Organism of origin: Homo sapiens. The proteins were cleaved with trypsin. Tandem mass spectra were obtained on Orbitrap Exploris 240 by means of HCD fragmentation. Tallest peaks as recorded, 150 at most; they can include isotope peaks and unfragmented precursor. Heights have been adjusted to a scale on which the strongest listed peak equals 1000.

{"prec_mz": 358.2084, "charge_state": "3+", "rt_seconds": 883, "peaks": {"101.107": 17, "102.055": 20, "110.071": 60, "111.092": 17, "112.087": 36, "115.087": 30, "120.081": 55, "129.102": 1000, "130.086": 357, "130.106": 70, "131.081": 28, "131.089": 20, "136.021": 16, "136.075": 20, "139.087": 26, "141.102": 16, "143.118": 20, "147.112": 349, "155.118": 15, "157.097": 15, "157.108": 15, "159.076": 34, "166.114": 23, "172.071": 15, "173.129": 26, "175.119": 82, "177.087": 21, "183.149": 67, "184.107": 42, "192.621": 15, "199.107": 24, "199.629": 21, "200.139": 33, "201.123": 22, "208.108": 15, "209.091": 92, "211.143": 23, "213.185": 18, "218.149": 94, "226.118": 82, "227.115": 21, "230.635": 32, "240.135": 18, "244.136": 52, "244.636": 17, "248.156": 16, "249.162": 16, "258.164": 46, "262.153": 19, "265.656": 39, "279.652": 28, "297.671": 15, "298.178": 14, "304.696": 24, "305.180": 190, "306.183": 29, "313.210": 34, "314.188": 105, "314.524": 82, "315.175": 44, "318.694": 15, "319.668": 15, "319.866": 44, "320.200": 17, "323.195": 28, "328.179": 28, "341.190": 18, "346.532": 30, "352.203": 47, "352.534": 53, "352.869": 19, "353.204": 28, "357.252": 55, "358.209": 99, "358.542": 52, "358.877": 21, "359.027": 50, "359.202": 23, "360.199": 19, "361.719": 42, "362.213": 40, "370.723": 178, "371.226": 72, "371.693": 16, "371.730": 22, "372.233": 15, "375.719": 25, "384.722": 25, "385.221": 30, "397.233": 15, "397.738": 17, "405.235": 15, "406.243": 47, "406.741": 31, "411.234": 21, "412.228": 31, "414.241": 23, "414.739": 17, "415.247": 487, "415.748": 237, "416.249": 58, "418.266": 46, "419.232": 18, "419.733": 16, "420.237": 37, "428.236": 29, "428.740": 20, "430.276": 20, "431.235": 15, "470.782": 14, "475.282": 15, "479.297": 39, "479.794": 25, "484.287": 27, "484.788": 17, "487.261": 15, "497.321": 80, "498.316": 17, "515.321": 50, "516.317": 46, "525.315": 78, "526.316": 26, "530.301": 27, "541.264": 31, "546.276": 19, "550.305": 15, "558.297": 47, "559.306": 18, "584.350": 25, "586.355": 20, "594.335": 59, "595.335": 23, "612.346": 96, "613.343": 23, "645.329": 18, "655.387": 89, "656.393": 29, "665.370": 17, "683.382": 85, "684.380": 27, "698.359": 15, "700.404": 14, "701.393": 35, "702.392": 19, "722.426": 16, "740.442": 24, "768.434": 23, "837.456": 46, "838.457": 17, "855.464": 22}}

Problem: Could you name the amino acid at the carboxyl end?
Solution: Lysine (K)

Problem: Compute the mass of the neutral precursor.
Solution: Neutral mass = 3 × (m/z − 1.00728) = 1071.603 Da.

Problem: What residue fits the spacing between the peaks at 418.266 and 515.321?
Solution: The spacing of 97.055 matches proline (P), whose residue mass is 97.053.

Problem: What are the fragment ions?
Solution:
K immonium: 101.107
R-NH3 immonium: 112.087
y1-H2O+: 129.102
y1-NH3+: 130.086
y1-H2O+ isotope: 130.106
y1-NH3+ isotope: 131.089
y1+: 147.112
y2-H2O+: 200.139
y2-NH3+: 201.123
y2+: 218.149
b2-H2O+: 226.118
b4++: 244.136
b4++ isotope: 244.636
y7+++: 248.156
y5++: 258.164
b5++: 279.652
int PIS: 298.178
y3+: 305.180
y3+ isotope: 306.183
int SRA: 315.175
b6-NH3++: 319.668
y9+++: 319.866
y9+++ isotope: 320.200
b6++: 328.179
prec-H2O+++: 352.203
prec-NH3+++: 352.534
prec-NH3+++ isotope: 352.869
prec+++: 358.209
prec+++ isotope: 358.542
prec+++ 2nd isotope: 358.877
int KSR: 372.233
b7-H2O++: 375.719
b7++: 384.722
y8-H2O++: 406.243
int SRAP: 412.228
y8++: 415.247
y8++ isotope: 415.748
y8++ 2nd isotope: 416.249
y4+: 418.266
b8-H2O++: 419.232
b8-H2O++ isotope: 419.733
b8++: 428.236
b8++ isotope: 428.740
y9-NH3++: 470.782
y9++: 479.297
y9++ isotope: 479.794
b4+: 487.261
y5+: 515.321
a5+: 530.301
b5+: 558.297
y6+: 586.355
a7+: 740.442
b7+: 768.434
b8-H2O+: 837.456
b8-H2O+ isotope: 838.457
b8+: 855.464

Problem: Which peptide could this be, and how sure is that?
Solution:
  DKSRAPISAK: 99%